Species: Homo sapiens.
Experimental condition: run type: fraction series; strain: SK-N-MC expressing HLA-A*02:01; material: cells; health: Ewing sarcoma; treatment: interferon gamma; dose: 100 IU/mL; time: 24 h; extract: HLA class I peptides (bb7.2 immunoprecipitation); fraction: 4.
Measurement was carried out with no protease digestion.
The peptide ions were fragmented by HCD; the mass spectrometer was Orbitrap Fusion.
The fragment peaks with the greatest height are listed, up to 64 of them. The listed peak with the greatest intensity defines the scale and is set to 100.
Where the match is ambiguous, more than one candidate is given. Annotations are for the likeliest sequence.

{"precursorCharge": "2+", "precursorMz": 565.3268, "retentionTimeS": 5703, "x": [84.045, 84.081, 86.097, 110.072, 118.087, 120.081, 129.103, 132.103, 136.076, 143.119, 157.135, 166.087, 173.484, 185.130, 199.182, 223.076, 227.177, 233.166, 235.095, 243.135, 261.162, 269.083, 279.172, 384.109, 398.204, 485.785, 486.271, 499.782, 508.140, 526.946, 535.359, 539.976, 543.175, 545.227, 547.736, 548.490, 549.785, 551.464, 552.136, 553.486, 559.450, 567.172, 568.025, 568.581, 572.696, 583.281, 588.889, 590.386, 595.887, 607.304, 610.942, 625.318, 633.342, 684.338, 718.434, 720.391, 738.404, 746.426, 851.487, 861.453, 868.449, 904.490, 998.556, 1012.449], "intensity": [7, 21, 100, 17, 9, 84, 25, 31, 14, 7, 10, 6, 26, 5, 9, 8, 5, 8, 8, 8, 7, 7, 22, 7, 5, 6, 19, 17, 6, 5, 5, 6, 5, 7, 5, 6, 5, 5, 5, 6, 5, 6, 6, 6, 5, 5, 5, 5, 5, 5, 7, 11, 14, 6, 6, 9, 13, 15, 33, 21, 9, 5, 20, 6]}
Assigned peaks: 132.103 y1+, 279.172 y2+, 185.130 b2+, 625.318 b6+, 738.404 b7+, 851.487 b8+, 998.556 b9+, 499.782 b9++, 261.162 y2-H2O+, 607.304 b6-H2O+, 720.391 b7-H2O+, 157.135 a2+, 199.182 internal IL-CO, 227.177 internal IL, 86.097 imm(L/I), 110.072 imm(H), 120.081 imm(F)
Peptide: ALMAHTILFL
Match probability: 0.99
Molecular formula: C54H88N12O12S; Theoretical neutral mass: 1128.6365 Da; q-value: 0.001; Protein's organism: Homo sapiens; Measured neutral mass: 1128.639 Da; Order taken from the database: A1-L2, M3-T6